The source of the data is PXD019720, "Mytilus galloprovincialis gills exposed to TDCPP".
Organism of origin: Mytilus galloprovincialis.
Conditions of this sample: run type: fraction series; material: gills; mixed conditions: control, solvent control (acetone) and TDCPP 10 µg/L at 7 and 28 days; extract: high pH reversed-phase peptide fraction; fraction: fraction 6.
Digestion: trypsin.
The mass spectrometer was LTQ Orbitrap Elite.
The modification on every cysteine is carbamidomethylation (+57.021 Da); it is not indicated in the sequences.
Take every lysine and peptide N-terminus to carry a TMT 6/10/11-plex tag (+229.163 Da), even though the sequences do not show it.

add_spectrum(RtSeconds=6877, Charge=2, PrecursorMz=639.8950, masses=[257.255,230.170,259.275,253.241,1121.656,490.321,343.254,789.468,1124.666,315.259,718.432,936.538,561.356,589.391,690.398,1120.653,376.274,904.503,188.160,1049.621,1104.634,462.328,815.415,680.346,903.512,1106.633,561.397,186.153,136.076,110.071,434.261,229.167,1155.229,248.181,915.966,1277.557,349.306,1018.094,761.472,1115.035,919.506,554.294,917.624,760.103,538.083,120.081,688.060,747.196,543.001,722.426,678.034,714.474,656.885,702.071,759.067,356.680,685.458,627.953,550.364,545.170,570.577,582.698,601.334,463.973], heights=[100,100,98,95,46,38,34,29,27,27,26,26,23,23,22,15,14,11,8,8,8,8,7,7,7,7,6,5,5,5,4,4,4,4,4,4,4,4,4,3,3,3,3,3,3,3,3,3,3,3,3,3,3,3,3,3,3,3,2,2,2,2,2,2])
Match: LFVEANK
How sure: secure
Lower-ranked matches: none
Chemical formula: C54[13C]8H101N11[15N]2O15; Mass error: +0.4 ppm; Share of listed intensity explained: 42%; Cleavages seen: 6 of 6; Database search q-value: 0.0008; From protein: Uncharacterized protein (MGAL_10B032120, A0A8B6CYA5); Protein's organism: Mytilus galloprovincialis; Order taken from the database: none
Fragment annotation: {"y1+": 376.274, "y3+": 561.356, "y4+": 690.398, "y6+": 936.538, "b1+": 343.254, "b2+": 490.321, "b3+": 589.391, "b4+": 718.432, "b5+": 789.468, "b6+": 903.512, "y6-NH3+": 919.506, "a1+": 315.259, "a2+": 462.328, "a3+": 561.397, "a5+": 761.472, "immonium F": 120.081, "intact tag": 230.170}